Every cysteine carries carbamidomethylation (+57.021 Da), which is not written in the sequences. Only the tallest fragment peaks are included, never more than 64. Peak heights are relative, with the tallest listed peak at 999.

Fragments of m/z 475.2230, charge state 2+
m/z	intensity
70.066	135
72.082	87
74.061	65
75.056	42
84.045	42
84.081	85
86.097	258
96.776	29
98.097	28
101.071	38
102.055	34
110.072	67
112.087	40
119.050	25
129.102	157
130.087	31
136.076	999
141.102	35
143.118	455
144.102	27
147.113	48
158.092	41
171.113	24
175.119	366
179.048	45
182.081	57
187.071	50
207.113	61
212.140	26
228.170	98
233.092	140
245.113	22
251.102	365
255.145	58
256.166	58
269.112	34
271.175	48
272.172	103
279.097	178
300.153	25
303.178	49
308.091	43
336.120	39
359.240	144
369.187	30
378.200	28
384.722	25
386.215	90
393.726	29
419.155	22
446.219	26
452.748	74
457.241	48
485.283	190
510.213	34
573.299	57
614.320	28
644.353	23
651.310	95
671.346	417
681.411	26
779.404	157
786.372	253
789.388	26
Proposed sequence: YDGEVNPR
Confidence: confident
Mods: none | Formula: C40H60N12O15 | Calculated monoisotopic mass: 948.4301 Da | Precursor mass error: +1.4 ppm | Intensity explained: 55% | Backbone bonds with an ion: 7 of 7 | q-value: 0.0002 | Neutral mass: 948.431 Da
Peak assignments: {"immonium P": 70.07, "immonium V": 72.08, "immonium E-H2O": 84.05, "immonium E": 102.06, "immonium R-NH3": 112.09, "immonium Y": 136.08, "y1-NH3": 158.09, "y1": 175.12, "int GE": 187.07, "a2": 251.10, "y2-NH3": 255.15, "y2": 272.17, "b2": 279.10, "b3": 336.12, "y3-NH3": 369.19, "y3": 386.22, "y4": 485.28, "y5": 614.32, "y6": 671.35, "y7": 786.37}

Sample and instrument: Peptides were generated by digestion with trypsin. Which instrument and fragmentation? Q Exactive and HCD.